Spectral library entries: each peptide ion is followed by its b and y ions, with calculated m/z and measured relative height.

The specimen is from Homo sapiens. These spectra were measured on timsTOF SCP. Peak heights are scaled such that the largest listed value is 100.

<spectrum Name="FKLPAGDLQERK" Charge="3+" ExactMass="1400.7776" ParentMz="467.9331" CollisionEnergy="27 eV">
<mz>276.171 303.214 337.203 389.255 432.257 507.272 560.315 563.814 673.399 729.393 845.448 916.485</mz>
<intensity>46 47 61 58 48 100 47 39 34 27 38 4</intensity>
<annotation>"b2" "y2" "y5++" "b3" "y3" "y9++" "y4" "y10++" "y5" "b7" "y7" "y8"</annotation>
</spectrum>

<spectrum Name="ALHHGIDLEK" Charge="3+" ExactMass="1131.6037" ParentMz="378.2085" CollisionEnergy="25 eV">
<mz>276.155 322.187 389.239 406.219 459.246 504.266 516.268 674.372 744.379 811.431</mz>
<intensity>50 100 61 83 68 6 55 22 40 42</intensity>
<annotation>"y2" "b3" "y3" "y7++" "b4" "y4" "b5" "y6" "b7" "y7"</annotation>
</spectrum>

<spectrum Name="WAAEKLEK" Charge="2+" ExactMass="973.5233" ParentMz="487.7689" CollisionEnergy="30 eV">
<mz>258.124 276.155 389.239 517.334 646.377 699.382 717.414 788.451</mz>
<intensity>51 47 71 64 100 93 86 40</intensity>
<annotation>"b2" "y2" "y3" "y4" "y5" "b6" "y6" "y7"</annotation>
</spectrum>

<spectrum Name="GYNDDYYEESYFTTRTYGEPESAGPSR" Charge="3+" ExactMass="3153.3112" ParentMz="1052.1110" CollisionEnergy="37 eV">
<mz>335.135 450.162 565.189 574.294 728.252 800.390 804.884 891.316 952.884 986.454 1003.408 1003.466 1067.987 1132.509 1214.040 1250.565 1295.572</mz>
<intensity>86 73 52 67 100 29 62 40 57 62 57 59 70 45 68 54 61</intensity>
<annotation>"b3" "b4" "b5" "y6" "b6" "y8" "y15++" "b7" "b15++" "y10" "b16++" "y18++" "y19++" "y20++" "y21++" "y12" "y22++"</annotation>
</spectrum>

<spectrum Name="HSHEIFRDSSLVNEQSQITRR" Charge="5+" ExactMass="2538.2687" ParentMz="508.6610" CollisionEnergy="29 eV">
<mz>225.098 380.725 444.754 491.200 509.275 511.744 555.260 566.297 598.776 615.831 655.318 704.852 761.873 1196.544</mz>
<intensity>63 91 93 77 69 100 58 94 100 58 49 39 56 18</intensity>
<annotation>"b2" "y6++" "y7++" "b4" "y8++" "b8++" "b9++" "y9++" "b10++" "y10++" "b11++" "b12++" "b13++" "b10"</annotation>
</spectrum>

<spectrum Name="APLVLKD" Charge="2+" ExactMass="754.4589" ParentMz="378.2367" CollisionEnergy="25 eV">
<mz>262.140 282.181 375.224 381.250 474.292 494.334 587.376 684.429</mz>
<intensity>100 67 47 57 32 27 31 24</intensity>
<annotation>"y2" "b3" "y3" "b4" "y4" "b5" "y5" "y6"</annotation>
</spectrum>

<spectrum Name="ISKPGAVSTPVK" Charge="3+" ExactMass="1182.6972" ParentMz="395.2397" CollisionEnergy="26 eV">
<mz>246.181 343.234 426.271 428.250 444.282 492.298 531.314 535.814 554.330 630.382 653.398 701.419 740.430 758.441 841.478 855.493</mz>
<intensity>43 13 43 100 68 27 51 38 28 46 41 33 21 36 30 37</intensity>
<annotation>"y2" "y3" "b4" "y9++" "y4" "y10++" "y5" "y11++" "b6" "y6" "b7" "y7" "b8" "y8" "b9" "y9"</annotation>
</spectrum>

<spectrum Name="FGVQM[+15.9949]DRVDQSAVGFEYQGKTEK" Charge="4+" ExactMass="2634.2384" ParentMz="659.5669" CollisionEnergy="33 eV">
<mz>205.097 345.693 432.224 491.746 562.320 565.280 579.260 593.791 643.325 675.809 690.378 725.343 853.441 1129.552 1166.547</mz>
<intensity>71 95 70 100 48 83 89 88 92 59 57 38 39 38 52</intensity>
<annotation>"b2" "y6++" "b4" "y8++" "y5" "y9++" "b5" "y10++" "y11++" "b12++" "y6" "b13++" "y7" "y9" "y20++"</annotation>
</spectrum>

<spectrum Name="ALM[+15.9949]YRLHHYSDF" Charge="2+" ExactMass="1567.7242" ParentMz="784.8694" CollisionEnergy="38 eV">
<mz>332.164 531.209 668.267 764.412 901.471</mz>
<intensity>100 97 54 78 51</intensity>
<annotation>"b3" "y4" "y5" "b6" "b7"</annotation>
</spectrum>

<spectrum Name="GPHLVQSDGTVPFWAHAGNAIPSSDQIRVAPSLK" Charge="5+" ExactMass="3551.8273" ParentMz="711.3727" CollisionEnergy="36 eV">
<mz>292.140 405.224 446.220 496.743 504.293 506.319 515.319 607.349 632.352 650.865 699.391 719.383 770.488 834.410 891.432 912.502 992.480 1021.995 1091.548</mz>
<intensity>83 78 76 82 64 76 77 100 52 70 77 35 45 16 44 64 67 99 56</intensity>
<annotation>"b3" "b4" "b9++" "b10++" "b5" "y9++" "y5" "y11++" "b6" "y12++" "y13++" "b7" "y7" "b8" "b9" "y18++" "b10" "b20++" "b11"</annotation>
</spectrum>

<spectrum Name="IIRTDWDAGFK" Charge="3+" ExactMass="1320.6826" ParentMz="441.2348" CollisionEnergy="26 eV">
<mz>294.181 351.203 422.240 486.251 537.267 548.265 599.351 604.807 900.457</mz>
<intensity>46 46 56 48 59 94 64 100 53</intensity>
<annotation>"y2" "y3" "y4" "b8++" "y5" "y9++" "b5" "y10++" "b7"</annotation>
</spectrum>

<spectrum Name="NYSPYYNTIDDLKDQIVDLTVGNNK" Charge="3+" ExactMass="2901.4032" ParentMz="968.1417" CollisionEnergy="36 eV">
<mz>261.156 278.114 365.146 375.199 432.220 462.198 531.289 625.262 632.336 658.346 722.394 745.420 778.936 788.325 836.449 851.883 860.447 893.963 902.368 915.913 950.505 959.516 972.455 1001.029 1003.416 1021.989 1058.050 1072.600 1079.502 1116.500 1136.044 1139.582 1186.568 1200.658 1221.113 1236.102 1269.640 1313.156 1315.685 1346.554</mz>
<intensity>9 100 44 12 7 24 13 13 14 12 11 12 17 11 10 10 15 20 17 21 11 22 13 14 13 14 22 6 12 14 7 10 18 10 14 9 32 37 4 8</intensity>
<annotation>"y2" "b2" "b3" "y3" "y4" "b4" "y5" "b5" "y6" "y12++" "y13++" "y7" "y14++" "b6" "y15++" "b14++" "y8" "y16++" "b7" "b15++" "y17++" "y9" "b16++" "y18++" "b8" "b17++" "y19++" "y10" "b18++" "b9" "b19++" "y20++" "b20++" "y11" "y21++" "b21++" "y22++" "y23++" "y12" "b11"</annotation>
</spectrum>

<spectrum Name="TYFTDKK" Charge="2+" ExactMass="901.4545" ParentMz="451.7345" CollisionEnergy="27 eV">
<mz>265.118 275.208 390.235 412.187 491.282 513.234 628.261 638.351 801.414</mz>
<intensity>33 23 28 36 41 6 15 100 21</intensity>
<annotation>"b2" "y2" "y3" "b3" "y4" "b4" "b5" "y5" "y6"</annotation>
</spectrum>